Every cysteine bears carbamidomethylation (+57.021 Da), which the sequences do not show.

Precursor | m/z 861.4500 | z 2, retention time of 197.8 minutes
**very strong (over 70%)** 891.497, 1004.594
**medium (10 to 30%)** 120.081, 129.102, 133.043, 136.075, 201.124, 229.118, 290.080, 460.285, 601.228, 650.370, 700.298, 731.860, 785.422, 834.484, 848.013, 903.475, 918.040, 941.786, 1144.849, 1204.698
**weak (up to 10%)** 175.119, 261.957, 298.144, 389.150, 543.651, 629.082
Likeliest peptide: DLCETVLGNFLTAIR, probability 0.99
Mods: only the fixed ones; Molecular formula: C75H124N20O24S; Share of listed intensity explained: 69%; Backbone bonds with an ion: 8 of 14; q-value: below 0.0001; Protein: Protein VAC14 homolog (vacl-14, Q21225); Order not shown by the fragments: D1-L2, T5-V6, N9-L11, T12-I14
Peak assignments: 175.12 y1; 460.29 y4; 834.48 y7; 891.50 y8; 1004.59 y9; 1204.70 y11; 229.12 b2; 389.15 b3; 601.23 b5-H2O; 700.30 b6-H2O; 201.12 a2; 290.08 int CE; 120.08 F immonium; 133.04 C(cam) immonium

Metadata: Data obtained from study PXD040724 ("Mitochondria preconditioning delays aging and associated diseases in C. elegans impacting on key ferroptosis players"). The material is from Caenorhabditis elegans. About 4000 worms per sample lysed with a TissueLyser II, in-solution tryptic digestion, micro-SPE clean-up, LC-MS/MS on a Q Exactive. The sample: material: whole worms; extract: tryptic digest of worm lysate. Protease for the digest: trypsin. MS instrument: Q Exactive.